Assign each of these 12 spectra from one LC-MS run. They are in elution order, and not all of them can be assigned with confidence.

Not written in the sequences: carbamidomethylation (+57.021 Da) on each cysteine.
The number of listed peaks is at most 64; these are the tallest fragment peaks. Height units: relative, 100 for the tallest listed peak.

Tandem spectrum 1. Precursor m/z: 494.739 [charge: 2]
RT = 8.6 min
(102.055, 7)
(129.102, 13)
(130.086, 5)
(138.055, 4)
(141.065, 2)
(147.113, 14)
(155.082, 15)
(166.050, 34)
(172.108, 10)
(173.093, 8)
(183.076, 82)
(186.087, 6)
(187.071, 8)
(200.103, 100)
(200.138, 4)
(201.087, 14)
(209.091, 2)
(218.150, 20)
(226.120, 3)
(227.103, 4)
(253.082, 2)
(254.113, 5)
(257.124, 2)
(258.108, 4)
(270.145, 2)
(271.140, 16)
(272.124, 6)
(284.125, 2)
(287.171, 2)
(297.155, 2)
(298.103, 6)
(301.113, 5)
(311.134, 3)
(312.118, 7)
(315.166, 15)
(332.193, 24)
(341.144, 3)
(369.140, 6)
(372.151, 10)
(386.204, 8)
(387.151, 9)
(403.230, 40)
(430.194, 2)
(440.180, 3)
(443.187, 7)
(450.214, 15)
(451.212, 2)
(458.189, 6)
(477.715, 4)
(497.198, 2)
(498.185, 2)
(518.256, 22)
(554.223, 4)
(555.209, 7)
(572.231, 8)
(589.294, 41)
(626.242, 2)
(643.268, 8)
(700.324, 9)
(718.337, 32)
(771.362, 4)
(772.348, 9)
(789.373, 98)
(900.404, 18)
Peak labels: none made
What it could be: unassigned

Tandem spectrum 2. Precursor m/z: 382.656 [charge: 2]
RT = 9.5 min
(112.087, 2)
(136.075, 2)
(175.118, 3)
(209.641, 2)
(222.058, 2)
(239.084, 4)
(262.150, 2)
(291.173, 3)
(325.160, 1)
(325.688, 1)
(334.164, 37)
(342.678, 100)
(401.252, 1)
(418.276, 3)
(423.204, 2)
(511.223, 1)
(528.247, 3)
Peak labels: none made
What it could be: unidentified

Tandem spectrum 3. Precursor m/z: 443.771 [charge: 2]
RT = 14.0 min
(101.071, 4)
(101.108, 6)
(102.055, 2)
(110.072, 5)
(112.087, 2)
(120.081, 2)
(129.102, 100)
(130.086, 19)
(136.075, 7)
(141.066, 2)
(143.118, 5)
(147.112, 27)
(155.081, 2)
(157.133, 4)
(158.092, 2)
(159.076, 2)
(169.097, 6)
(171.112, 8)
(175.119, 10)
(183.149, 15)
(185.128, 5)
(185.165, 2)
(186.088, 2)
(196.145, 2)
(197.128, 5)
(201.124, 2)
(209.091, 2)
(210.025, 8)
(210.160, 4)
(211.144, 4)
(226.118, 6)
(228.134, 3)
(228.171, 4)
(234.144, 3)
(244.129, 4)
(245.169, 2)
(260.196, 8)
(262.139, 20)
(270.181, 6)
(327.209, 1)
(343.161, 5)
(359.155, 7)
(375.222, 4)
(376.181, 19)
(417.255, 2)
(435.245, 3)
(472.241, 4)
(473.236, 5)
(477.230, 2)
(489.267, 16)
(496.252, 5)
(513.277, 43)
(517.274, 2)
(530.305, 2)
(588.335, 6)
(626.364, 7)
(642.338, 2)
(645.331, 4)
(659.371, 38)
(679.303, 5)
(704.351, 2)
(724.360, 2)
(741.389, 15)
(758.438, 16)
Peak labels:
* 147.112 = y1+ +K
* 262.139 = y2+ +D
* 376.181 = y3+ +N
* 489.267 = y4+ +I
* 588.335 = y5+ +V
* 659.371 = y6+ +A
* 758.438 = y7+ +V
* 228.171 = b2+ +KV
* 129.102 = y1-H2O+
* 130.086 = y1-NH3+
* 244.129 = y2-H2O+
* 359.155 = y3-NH3+
* 472.241 = y4-NH3+
* 642.338 = y6-NH3+
* 210.160 = b2-H2O+
* 211.144 = b2-NH3+
* 101.108 = a1+
* 270.181 = internal VAV
* 343.161 = internal IND
What it could be: {"KVAVINDK": 0.99}

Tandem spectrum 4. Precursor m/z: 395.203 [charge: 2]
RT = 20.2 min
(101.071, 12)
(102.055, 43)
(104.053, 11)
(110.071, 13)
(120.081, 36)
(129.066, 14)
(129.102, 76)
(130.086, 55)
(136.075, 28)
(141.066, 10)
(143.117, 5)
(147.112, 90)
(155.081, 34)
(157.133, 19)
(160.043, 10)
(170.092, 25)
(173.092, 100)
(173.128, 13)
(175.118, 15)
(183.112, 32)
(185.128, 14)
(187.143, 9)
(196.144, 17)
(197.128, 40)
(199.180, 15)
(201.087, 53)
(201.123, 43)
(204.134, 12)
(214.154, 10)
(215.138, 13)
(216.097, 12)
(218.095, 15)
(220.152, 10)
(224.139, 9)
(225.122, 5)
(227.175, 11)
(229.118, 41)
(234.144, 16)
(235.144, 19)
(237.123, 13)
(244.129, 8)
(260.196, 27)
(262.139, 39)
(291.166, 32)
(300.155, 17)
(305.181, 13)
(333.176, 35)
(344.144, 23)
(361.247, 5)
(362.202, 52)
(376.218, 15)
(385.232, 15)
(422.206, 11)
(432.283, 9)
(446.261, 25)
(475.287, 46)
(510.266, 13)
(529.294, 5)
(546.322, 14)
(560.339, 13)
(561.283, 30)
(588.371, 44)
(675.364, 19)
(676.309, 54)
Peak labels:
* 147.112 = y1+ +K
* 204.134 = y2+ +G
* 333.176 = y3+ +E
* 446.261 = y4+ +L
* 561.283 = y5+ +D
* 676.309 = y6+ +D
* 229.118 = b2+ +LD
* 344.144 = b3+ +D
* 129.102 = y1-H2O+
* 130.086 = y1-NH3+
* 201.123 = a2+
* 300.155 = internal LEG
* 102.055 = imm. E
What it could be: {"LDDLEGK": 0.95}

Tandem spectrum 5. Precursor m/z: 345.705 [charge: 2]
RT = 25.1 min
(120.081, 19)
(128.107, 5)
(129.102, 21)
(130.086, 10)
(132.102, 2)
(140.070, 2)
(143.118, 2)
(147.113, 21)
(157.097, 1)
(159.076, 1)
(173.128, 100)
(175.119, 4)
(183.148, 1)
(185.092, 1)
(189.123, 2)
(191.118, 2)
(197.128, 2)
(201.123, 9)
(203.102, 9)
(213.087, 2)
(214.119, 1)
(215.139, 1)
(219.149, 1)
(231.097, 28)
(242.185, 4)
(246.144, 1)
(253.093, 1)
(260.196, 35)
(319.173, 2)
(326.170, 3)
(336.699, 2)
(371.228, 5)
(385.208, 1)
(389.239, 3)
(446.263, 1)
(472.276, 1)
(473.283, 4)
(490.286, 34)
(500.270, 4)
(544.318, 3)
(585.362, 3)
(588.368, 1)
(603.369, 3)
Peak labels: none made
What it could be: not identified

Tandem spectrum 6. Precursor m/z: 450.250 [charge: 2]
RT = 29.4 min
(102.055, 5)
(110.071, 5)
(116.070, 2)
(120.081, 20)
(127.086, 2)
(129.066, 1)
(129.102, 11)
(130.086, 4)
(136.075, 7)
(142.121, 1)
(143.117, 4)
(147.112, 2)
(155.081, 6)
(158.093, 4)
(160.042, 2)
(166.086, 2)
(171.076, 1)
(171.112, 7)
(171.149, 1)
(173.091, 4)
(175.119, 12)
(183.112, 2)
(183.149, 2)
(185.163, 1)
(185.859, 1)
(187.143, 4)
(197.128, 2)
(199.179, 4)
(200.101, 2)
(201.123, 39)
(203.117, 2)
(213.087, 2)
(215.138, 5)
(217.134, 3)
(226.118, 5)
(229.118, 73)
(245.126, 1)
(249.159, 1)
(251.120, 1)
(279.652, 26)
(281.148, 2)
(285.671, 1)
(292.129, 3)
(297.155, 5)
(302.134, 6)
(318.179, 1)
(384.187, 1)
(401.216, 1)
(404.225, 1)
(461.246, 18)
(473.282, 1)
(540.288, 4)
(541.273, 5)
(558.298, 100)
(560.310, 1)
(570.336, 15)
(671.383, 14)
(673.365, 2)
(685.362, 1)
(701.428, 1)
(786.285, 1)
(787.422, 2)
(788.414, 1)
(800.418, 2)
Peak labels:
* 175.119 = y1+ +R
* 404.225 = y4+ +AAS
* 461.246 = y5+ +G
* 558.298 = y6+ +P
* 279.652 = y6++
* 671.383 = y7+ +I
* 800.418 = y8+ +E
* 229.118 = b2+ +VE
* 158.093 = y1-NH3+
* 245.126 = y2-NH3+
* 540.288 = y6-H2O+
* 541.273 = y6-NH3+
* 201.123 = a2+
* 127.086 = internal PG-CO
* 129.066 = internal GA
* 155.081 = internal PG
* 200.101 = internal GAA
* 226.118 = internal PGA
* 297.155 = internal PGAA
* 384.187 = internal PGAAS
* 102.055 = imm. E
What it could be: {"VEIPGAASR": 0.98}

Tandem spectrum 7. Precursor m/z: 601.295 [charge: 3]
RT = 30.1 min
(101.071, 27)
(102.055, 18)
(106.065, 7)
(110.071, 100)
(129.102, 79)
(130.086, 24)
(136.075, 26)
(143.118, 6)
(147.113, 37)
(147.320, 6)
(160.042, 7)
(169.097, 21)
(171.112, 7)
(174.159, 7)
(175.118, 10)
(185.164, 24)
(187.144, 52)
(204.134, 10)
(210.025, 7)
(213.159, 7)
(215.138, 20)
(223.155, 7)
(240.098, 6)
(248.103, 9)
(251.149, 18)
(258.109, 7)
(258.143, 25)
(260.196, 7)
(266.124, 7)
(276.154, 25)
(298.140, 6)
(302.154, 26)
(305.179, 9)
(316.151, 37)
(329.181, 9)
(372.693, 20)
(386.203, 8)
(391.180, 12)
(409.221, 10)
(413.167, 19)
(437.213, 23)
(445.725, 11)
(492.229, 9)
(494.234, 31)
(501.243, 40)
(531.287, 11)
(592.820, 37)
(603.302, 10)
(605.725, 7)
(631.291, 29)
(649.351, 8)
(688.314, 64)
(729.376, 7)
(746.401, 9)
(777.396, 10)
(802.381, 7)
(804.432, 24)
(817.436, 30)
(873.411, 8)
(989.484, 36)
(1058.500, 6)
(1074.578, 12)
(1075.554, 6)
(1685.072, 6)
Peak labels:
* 147.113 = y1+ +K
* 276.154 = y2+ +E
* 391.180 = y3+ +D
* 688.314 = y6+ +PAE
* 1058.500 = y9+ +EQL
* 251.149 = b2+ +HL
* 494.234 = b4+ +NE
* 631.291 = b5+ +H
* 316.151 = b5++
* 372.693 = b6++ +L
* 873.411 = b7+ +E
* 437.213 = b7++
* 501.243 = b8++ +Q
* 129.102 = y1-H2O+
* 130.086 = y1-NH3+
* 258.143 = y2-H2O+
* 492.229 = b8-H2O++
* 223.155 = a2+
* 603.302 = a5+
* 169.097 = internal PA
* 240.098 = internal EQ-H2O
* 258.109 = internal EQ
* 298.140 = internal PAE
* 413.167 = internal PAED
* 101.071 = imm. Q
* 102.055 = imm. E
* 110.071 = imm. H
What it could be: {"HLNEHLEQLPAEDEK": 0.99}

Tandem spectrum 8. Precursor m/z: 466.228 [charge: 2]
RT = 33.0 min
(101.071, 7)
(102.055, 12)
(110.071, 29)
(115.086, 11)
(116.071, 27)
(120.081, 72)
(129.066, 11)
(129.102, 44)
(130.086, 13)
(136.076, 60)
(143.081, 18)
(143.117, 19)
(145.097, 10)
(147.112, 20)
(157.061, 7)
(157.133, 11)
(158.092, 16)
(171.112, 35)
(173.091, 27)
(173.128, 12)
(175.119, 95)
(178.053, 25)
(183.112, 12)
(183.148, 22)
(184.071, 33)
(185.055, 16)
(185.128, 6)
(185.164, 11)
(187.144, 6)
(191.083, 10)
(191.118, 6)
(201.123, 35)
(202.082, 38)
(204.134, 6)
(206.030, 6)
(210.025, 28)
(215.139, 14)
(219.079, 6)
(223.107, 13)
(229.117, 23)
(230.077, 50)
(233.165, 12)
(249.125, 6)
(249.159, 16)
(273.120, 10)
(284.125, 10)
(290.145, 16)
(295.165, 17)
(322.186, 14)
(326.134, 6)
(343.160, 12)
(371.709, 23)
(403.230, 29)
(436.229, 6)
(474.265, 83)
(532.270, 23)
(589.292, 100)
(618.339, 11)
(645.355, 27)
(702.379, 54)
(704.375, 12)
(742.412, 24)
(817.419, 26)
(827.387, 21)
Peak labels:
* 175.119 = y1+ +R
* 290.145 = y2+ +D
* 403.230 = y3+ +L
* 474.265 = y4+ +A
* 589.292 = y5+ +D
* 702.379 = y6+ +L
* 230.077 = b2+ +ND
* 343.160 = b3+ +L
* 158.092 = y1-NH3+
* 273.120 = y2-NH3+
* 326.134 = b3-NH3+
* 202.082 = a2+
What it could be: {"NDLDALDR": 0.98}

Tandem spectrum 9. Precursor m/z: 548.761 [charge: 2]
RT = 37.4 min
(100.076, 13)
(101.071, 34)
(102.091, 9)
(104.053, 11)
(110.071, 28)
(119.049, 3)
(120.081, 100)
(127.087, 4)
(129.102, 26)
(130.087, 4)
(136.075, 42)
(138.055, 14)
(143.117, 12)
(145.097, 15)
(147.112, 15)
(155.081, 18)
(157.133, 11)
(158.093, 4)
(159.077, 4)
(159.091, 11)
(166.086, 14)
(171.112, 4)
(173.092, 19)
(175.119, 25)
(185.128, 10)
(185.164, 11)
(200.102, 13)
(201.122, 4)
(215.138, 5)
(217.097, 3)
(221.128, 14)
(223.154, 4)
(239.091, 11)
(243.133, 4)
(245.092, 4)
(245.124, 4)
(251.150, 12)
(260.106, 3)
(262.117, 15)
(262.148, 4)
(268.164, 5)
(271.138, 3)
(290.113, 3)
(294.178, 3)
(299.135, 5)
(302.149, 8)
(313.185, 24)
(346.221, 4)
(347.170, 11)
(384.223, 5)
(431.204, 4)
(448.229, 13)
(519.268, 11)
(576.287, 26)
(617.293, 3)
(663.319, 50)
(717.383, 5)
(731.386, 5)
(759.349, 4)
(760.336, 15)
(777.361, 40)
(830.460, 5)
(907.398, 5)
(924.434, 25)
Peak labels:
* 175.119 = y1+ +R
* 262.148 = y2+ +S
* 448.229 = y3+ +W
* 519.268 = y4+ +A
* 576.287 = y5+ +G
* 663.319 = y6+ +S
* 777.361 = y7+ +N
* 924.434 = y8+ +F
* 173.092 = b2+ +AT
* 158.093 = y1-NH3+
* 245.124 = y2-NH3+
* 431.204 = y3-NH3+
* 759.349 = y7-H2O+
* 760.336 = y7-NH3+
* 907.398 = y8-NH3+
* 155.081 = b2-H2O+
* 302.149 = b3-H2O+
* 145.097 = a2+
* 262.117 = internal FN
* 120.081 = imm. F
* 159.091 = imm. W
What it could be: {"ATFNSGAWSR": 0.99}

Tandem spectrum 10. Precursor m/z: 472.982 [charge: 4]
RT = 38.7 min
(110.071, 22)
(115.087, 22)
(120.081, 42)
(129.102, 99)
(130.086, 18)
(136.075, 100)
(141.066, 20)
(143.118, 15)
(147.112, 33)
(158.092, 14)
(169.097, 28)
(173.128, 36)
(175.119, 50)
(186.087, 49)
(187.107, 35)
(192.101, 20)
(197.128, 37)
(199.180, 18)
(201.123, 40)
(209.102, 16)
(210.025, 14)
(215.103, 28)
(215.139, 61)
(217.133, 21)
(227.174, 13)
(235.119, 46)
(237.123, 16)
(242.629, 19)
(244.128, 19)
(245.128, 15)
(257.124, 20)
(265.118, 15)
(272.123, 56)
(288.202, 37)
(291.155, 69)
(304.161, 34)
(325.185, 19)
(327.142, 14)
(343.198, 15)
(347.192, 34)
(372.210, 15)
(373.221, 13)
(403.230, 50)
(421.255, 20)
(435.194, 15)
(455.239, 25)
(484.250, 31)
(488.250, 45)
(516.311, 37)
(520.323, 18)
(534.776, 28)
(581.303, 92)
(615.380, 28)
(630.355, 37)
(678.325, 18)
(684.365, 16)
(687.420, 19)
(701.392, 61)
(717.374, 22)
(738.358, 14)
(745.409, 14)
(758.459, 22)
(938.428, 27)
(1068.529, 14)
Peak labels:
* 147.112 = y1+ +K
* 347.192 = y3+ +AE
* 484.250 = y4+ +H
* 242.629 = y4++
* 581.303 = y5+ +P
* 291.155 = y5++
* 534.776 = y9++
* 678.325 = y12++ +TAD
* 215.103 = b2+ +VD
* 272.123 = b3+ +G
* 129.102 = y1-H2O+
* 130.086 = y1-NH3+
* 187.107 = a2+
* 244.128 = a3+
* 373.221 = internal PFK
* 488.250 = internal DPFK
* 110.071 = imm. H
* 120.081 = imm. F
* 136.075 = imm. Y
What it could be: {"VDGVYTADPFKDPHAEK": 0.99}

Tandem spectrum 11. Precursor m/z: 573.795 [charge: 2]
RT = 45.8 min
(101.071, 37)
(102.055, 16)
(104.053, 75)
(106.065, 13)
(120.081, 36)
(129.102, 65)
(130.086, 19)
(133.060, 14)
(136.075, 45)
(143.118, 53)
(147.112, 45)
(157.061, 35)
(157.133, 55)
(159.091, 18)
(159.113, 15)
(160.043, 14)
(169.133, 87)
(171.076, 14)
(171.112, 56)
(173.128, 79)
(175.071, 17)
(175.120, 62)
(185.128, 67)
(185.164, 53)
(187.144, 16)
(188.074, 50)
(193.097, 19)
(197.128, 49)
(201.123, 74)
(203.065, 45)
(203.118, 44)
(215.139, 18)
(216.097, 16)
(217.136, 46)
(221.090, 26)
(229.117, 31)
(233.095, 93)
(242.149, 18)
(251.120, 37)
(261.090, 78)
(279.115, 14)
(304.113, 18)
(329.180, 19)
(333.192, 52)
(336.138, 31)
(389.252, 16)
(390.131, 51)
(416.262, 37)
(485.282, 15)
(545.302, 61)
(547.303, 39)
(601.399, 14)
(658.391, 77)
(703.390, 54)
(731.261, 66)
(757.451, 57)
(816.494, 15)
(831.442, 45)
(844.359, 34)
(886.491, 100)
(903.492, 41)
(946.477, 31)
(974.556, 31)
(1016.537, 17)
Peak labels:
* 175.120 = y1+ +R
* 416.262 = y3+ +QL
* 545.302 = y4+ +E
* 658.391 = y5+ +I
* 757.451 = y6+ +V
* 886.491 = y7+ +E
* 261.090 = b2+ +ME
* 390.131 = b3+ +E
* 233.095 = a2+
* 101.071 = imm. Q
* 102.055 = imm. E
* 104.053 = imm. M
What it could be: {"MEEVIEQLR": 0.90}

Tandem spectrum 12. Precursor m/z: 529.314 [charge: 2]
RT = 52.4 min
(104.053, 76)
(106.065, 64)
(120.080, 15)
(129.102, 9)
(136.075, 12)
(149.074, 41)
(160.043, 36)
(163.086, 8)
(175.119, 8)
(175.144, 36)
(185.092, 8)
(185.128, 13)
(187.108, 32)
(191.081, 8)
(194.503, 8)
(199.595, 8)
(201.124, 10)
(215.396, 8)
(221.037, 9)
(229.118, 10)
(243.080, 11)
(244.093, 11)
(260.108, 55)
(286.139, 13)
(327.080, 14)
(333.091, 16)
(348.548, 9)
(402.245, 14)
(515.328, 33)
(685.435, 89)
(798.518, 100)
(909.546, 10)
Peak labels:
* 175.119 = y1+ +R
* 402.245 = y4+ +GLG
* 515.328 = y5+ +I
* 685.435 = y7+ +GI
* 798.518 = y8+ +L
* 260.108 = b2+ +MQ
* 909.546 = y9-NH3+
* 243.080 = b2-NH3+
* 104.053 = imm. M
What it could be: {"MQLGIIGLGR": 0.90}

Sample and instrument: Protease used: trypsin. Recorded on Q Exactive.